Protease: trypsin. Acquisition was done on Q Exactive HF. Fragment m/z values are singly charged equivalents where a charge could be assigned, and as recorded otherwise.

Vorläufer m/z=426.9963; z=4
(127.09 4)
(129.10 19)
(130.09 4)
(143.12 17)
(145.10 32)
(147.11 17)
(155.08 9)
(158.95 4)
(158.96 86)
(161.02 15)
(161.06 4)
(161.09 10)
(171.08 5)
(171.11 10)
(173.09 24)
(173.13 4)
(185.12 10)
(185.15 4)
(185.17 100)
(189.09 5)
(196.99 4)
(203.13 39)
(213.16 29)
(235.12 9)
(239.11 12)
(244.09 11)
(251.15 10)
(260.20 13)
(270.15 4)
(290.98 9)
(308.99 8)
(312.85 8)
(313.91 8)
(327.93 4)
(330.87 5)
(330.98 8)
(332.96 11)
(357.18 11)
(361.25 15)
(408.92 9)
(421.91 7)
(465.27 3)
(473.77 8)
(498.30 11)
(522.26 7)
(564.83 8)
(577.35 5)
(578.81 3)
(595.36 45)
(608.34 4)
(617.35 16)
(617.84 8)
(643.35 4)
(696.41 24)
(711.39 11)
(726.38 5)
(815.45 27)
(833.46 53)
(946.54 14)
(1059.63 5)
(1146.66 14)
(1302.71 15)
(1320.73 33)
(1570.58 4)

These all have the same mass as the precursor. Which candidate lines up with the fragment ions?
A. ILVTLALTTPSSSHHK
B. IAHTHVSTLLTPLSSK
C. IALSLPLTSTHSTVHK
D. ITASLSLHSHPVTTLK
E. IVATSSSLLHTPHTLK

(E)

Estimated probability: 0.99
Ions assigned:
185.17 a2
833.46 y7
595.36 y5
1320.73 y12
145.10 int(AT-CO)
213.16 b2
815.45 y7-H2O
696.41 y6
173.09 int(AT)
129.10 y1-H2O
147.11 y1
143.12 int(VA-CO)
617.35 y11++
1302.71 y12-H2O
361.25 y3
1146.66 y10
946.54 y8
260.20 y2
239.11 int(HT)
711.39 y13++
498.30 y4
161.09 int(TS-CO)
251.15 int(LH)
171.11 int(VA)
235.12 int(PH)
155.08 int(AT-H2O)
564.83 y10-H2O++
473.77 y8++
1059.63 y9
577.35 y5-H2O
189.09 int(TS)
171.08 int(TS-H2O)
130.09 y1-NH3
608.34 y11-H2O++
465.27 y8-NH3++